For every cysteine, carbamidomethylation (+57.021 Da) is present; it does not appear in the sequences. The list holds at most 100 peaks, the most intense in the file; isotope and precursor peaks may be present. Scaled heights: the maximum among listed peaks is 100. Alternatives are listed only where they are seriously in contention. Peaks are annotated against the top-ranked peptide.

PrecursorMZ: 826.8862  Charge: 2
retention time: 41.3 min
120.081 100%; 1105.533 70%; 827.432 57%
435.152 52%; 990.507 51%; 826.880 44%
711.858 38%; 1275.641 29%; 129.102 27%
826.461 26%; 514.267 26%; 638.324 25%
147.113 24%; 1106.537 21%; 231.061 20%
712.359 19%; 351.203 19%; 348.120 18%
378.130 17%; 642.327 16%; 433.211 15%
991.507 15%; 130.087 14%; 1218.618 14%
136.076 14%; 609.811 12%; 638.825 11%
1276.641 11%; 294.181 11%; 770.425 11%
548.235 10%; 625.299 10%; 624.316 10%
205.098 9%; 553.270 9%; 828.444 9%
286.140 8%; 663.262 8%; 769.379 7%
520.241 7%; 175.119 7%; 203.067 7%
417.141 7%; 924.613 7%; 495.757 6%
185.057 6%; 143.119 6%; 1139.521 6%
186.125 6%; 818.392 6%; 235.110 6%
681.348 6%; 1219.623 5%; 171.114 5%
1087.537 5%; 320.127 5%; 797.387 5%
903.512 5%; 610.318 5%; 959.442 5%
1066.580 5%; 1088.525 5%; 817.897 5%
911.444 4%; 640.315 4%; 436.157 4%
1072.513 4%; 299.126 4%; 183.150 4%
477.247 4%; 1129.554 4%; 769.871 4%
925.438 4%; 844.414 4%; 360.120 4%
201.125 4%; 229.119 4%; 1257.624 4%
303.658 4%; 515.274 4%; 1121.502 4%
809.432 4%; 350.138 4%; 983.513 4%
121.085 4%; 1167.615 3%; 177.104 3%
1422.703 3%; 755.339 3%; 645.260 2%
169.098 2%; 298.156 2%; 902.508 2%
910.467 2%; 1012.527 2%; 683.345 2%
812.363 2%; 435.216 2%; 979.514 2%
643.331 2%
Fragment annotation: y1 147.113, y2 294.181, y3 351.203, y4 514.267, y5 642.327, y6 770.425, y8 990.507, y8 2+ 495.757, y9 1105.533, y9 2+ 553.270, y10 1218.618, y10 2+ 609.811, y11 1275.641, y11 2+ 638.324, y12 1422.703, y12 2+ 711.858, b2 231.061, b3 378.130, b4 435.152, b5 548.235, b6 663.262, y1-H2O 129.102, y1-NH3 130.087, y5-NH3 625.299, y11-H2O 1257.624, b3-H2O 360.120, b4-H2O 417.141, a2 203.067, a3 350.138, a5 520.241, p 2+ 826.880, internal-GL-CO 143.119, internal-GL 171.114, internal-FG-CO 177.104, internal-GK 186.125, internal-LD-CO 201.125, internal-FG 205.098, internal-LD 229.119, internal-GLD 286.140, internal-DFG 320.127, internal-DFGL 433.211, internal-YGKQ 477.247, Imm-F 120.081, Imm-Y 136.076, Imm-F 13C 121.085, b4 13C 436.157, y4 13C 515.274, y10 2+ 13C 610.318, y11 2+ 13C 638.825, y5 13C 643.331, y12 2+ 13C 712.359, y8 13C 991.507, y9 13C 1106.537, y10 13C 1219.623, y11 13C 1276.641
Putative IDs:
- DDFGLDYGKQYGFK: 0.99
PTMs: none; Formula: C77H105N17O24; Calculated monoisotopic mass: 1651.7518 Da; Mass error: +3.6 ppm; Backbone bonds with an ion: 11 of 13; Order not fixed by the main ion series: Y7-G8

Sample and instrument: Organism: Burkholderia sp. H5.7(2011). Sample details: strain: SRS-46; genome: SAMN08567954; material: cells; treatment: untreated (no uranium); dose: 0 µM uranium; time: 1 day; medium: 4 M medium with 0.04% yeast extract. The protein sample was treated with trypsin for digestion. The data come from Q Exactive.